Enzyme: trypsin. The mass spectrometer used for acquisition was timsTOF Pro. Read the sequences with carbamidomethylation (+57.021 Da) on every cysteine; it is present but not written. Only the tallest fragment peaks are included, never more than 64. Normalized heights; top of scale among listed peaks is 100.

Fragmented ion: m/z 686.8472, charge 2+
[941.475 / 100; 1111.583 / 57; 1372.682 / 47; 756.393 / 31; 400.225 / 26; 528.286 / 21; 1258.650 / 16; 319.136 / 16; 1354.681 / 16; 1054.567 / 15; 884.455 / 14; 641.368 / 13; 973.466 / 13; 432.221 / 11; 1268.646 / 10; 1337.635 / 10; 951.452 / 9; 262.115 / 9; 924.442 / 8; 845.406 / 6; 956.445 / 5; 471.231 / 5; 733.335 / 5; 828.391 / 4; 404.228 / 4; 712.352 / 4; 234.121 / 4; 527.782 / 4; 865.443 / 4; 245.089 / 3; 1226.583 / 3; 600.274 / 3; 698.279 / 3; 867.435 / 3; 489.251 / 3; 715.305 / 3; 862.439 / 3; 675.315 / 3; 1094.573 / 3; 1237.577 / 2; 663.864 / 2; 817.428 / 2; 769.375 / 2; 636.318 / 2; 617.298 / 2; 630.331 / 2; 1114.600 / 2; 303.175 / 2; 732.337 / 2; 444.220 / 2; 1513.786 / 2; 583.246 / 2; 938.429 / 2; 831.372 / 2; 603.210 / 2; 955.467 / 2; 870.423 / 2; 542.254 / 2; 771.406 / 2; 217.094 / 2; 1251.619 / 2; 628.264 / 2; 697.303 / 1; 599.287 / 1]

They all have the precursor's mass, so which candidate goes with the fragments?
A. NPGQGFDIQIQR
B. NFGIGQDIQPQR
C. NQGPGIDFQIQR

Option: B; peptide: NFGIGQDIQPQR. Count of matched b and y ions: 2 for A, 19 for B and 2 for C.

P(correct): 99%
Ions assigned: y2 (303.18); y3 (400.23); y4 (528.29); y5 (641.37); y6 (756.39); y7 (884.46); y8 (941.48); y9 (1054.57); y9^2 (527.78); y10 (1111.58); y11 (1258.65); b2 (262.12); b3 (319.14); b4 (432.22); b5 (489.25); b6 (617.30); b7 (732.34); b8 (845.41); b9 (973.47); y7-NH3 (867.44); y8-NH3 (924.44); y10-NH3 (1094.57); b2-NH3 (245.09); b5-H2O (471.23); b6-H2O (599.29); b6-NH3 (600.27); b7-NH3 (715.31); b8-NH3 (828.39); b9-H2O (955.47); b9-NH3 (956.45); a2 (234.12); a4 (404.23); p (1372.68)